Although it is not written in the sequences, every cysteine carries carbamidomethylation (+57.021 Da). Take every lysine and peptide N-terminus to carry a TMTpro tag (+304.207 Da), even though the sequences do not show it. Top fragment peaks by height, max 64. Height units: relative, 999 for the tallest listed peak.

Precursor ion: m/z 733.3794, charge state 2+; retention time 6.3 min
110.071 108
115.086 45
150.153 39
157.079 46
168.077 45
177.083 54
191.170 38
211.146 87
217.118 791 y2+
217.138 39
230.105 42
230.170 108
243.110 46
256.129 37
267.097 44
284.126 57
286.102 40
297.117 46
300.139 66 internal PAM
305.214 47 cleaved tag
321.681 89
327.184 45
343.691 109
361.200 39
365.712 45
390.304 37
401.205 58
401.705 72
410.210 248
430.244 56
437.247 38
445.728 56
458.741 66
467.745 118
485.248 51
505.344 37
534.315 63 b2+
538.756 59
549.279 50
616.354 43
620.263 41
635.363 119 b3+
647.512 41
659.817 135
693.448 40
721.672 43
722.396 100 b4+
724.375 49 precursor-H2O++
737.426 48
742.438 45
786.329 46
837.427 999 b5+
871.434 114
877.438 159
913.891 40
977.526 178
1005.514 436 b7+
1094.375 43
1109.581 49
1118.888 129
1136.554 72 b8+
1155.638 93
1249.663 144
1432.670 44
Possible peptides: {"TQTSDPAMLPT": "almost certain, 99%"}
Mods: only the fixed ones
Molecular formula: C56[13C]7H105N13[15N]2O22S
Theoretical neutral mass: 1464.7455 Da
Intensity explained: 43%
Bond coverage: 7 of 10
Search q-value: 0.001
From protein: D-3-phosphoglycerate dehydrogenase (PHGDH, O43175)
Position in protein: 470-480
Organism: Homo sapiens
Termini: one end was not made by the enzyme

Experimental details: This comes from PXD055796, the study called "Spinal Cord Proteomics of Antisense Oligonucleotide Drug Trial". Organism of origin: Homo sapiens. Experimental condition: run type: fraction series; material: spinal cord tissue; extract: high-pH reversed-phase peptide fraction; fraction: 54. The proteins underwent trypsin digestion. Recorded with HCD fragmentation (instrument: Orbitrap Astral).